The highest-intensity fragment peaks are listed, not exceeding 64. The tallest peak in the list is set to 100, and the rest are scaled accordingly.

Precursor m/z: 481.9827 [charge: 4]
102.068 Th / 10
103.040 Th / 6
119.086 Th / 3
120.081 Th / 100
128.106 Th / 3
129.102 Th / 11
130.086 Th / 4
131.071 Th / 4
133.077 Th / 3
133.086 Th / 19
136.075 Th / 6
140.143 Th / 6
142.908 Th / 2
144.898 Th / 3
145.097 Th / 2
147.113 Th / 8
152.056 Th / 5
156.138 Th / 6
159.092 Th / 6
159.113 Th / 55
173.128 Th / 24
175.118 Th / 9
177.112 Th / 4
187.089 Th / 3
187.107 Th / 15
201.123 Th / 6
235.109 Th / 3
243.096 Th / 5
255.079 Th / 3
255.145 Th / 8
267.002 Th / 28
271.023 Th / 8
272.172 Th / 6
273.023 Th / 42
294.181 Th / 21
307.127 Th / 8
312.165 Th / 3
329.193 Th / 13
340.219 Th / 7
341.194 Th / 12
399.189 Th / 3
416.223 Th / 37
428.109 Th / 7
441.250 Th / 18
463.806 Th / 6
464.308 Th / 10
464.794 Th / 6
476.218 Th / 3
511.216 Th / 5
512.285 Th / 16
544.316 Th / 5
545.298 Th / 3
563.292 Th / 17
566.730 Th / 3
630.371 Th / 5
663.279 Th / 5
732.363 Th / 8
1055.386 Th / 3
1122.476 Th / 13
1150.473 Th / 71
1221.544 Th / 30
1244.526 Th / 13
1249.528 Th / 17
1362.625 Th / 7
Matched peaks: 175.118 (y1); 272.172 (y2); 329.193 (y3); 416.223 (y4); 563.292 (y5); 1150.473 (b10); 1249.528 (b11); 1362.625 (b12); 255.145 (y2-NH3); 312.165 (y3-NH3); 1122.476 (a10); 1221.544 (a11); 120.081 (Imm-F); 159.092 (Imm-W)
Rank 1: ADGTIWLEPEVLFSGPR with a calcium ion in place of two protons (+37.947 Da); the site is not settled (confidence 40%)
Measured neutral mass: 1923.902 Da

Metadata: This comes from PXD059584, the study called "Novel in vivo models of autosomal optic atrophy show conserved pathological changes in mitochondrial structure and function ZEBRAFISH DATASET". The biological material was derived from Danio rerio. The sample: material: larval heads. Proteolytic enzyme: trypsin. MS/MS acquired on Q Exactive. Peaks come from MaxQuant's processed lists, in which most multiply charged fragments are given as 1+.